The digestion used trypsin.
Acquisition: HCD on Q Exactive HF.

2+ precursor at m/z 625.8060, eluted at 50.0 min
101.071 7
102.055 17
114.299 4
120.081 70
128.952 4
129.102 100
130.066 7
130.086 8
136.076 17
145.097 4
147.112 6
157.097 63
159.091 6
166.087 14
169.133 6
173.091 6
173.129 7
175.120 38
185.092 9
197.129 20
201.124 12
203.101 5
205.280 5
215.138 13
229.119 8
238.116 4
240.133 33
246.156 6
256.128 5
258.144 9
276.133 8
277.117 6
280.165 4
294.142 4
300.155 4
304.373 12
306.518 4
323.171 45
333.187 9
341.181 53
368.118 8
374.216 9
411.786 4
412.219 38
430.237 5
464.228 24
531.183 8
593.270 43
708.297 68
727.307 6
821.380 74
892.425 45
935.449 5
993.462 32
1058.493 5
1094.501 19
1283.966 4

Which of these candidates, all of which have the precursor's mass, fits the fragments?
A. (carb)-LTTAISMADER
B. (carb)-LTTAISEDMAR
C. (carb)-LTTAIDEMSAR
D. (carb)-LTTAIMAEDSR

C, that is, (carb)-LTTAIDEMSAR. Ion matches (b and y): 9 for A, 10 for B, 12 for C and 9 for D.

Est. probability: 0.90
Peaks accounted for:
| m/z | ion |
|---|---|
| 175.12 | y1+ |
| 246.16 | y2+ |
| 333.19 | y3+ |
| 464.23 | y4+ |
| 593.27 | y5+ |
| 708.30 | y6+ |
| 821.38 | y7+ |
| 892.43 | y8+ |
| 993.46 | y9+ |
| 1094.50 | y10+ |
| 157.10 | b1+ |
| 258.14 | b2+ |
| 240.13 | b2-H2O+ |
| 341.18 | b3-H2O+ |
| 412.22 | b4-H2O+ |
| 1058.49 | b10-H2O+ |
| 129.10 | a1+ |
| 145.10 | internal-TA-CO |
| 173.09 | internal-TA |
| 185.09 | internal-TT-H2O |
| 201.12 | internal-ID-CO |
| 203.10 | internal-TT |
| 229.12 | internal-ID |
| 300.16 | internal-AID |
| 102.06 | immonium E |